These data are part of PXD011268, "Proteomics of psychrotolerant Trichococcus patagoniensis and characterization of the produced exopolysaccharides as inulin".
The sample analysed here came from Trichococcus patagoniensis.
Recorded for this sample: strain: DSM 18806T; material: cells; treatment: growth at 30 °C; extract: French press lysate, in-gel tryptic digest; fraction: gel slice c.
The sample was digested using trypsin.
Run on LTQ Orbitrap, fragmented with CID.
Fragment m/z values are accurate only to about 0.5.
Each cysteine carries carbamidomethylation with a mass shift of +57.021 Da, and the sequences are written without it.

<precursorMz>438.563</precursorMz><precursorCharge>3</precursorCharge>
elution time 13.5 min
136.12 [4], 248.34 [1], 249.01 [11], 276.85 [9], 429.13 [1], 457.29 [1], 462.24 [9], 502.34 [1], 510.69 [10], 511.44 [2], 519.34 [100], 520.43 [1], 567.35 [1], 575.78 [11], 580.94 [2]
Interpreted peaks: 249.01 -> a2, 462.24 -> y8(2+), 510.69 -> y9-17(2+) or y9-18(2+), 519.34 -> y9(2+), 575.78 -> y10(2+)
Best match: YLNGNAHQLQR
Est. probability: 90%
Molecular formula: C56H88N20O17 | Calculated mass: 1312.6636 Da | Share of listed intensity explained: 85% | Cleavages seen: 3 of 10 | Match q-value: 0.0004 | Protein match: Ribonuclease Z (rnz, A0A2T5IKC1) | Location: 275-285 | Taxon: Trichococcus patagoniensis | Precursor neutral mass: 1312.667 Da | Residues whose order the peaks leave open: G4-R11